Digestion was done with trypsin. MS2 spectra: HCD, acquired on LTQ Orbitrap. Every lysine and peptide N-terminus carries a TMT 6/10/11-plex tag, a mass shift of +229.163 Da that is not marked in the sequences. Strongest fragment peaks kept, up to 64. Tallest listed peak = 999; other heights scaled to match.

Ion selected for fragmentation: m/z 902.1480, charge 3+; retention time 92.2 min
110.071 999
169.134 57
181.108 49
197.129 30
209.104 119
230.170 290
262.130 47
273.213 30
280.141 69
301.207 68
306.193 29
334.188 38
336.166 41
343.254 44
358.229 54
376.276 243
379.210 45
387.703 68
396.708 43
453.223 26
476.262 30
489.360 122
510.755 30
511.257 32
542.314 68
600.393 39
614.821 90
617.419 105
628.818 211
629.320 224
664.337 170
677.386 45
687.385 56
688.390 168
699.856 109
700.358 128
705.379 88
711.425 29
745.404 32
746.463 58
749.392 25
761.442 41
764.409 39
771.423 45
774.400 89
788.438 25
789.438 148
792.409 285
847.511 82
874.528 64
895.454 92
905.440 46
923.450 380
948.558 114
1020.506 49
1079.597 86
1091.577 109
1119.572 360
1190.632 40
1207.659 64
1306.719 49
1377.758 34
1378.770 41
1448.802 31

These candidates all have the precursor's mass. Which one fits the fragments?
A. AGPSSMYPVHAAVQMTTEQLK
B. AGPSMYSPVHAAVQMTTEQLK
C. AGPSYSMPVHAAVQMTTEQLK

Option C, AGPSYSMPVHAAVQMTTEQLK. b and y ions that find a matching peak: 21 for A, 21 for B and 23 for C.

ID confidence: 0.99
Matched peaks:
110.071	imm(H)
169.134	int PV-28
181.108	int HA-28
197.129	int PV
209.104	int HA
230.170	tag ion
273.213	a(1)
280.141	int HAA
301.207	b(1)
334.188	int PVH
358.229	b(2)
376.276	y(1)
379.210	int VHAA
476.262	int PVHAA
489.360	y(2)
542.314	b(4)
600.393	y(3)-17
617.419	y(3)
628.818	b(10)^2
629.320	b(10)^2 isotope
664.337	b(11)^2
677.386	a(5)
699.856	b(12)^2
700.358	b(12)^2 isotope
705.379	b(5)
746.463	y(4)
749.392	b(13)^2
764.409	a(6)
774.400	b(6)-18
792.409	b(6)
847.511	y(5)
895.454	a(7)
905.440	b(7)-18
923.450	b(7)
948.558	y(6)
1020.506	b(8)
1079.597	y(7)
1091.577	a(9)
1119.572	b(9)
1190.632	y(8)-17
1207.659	y(8)
1306.719	y(9)
1377.758	y(10)
1378.770	y(10) isotope
1448.802	y(11)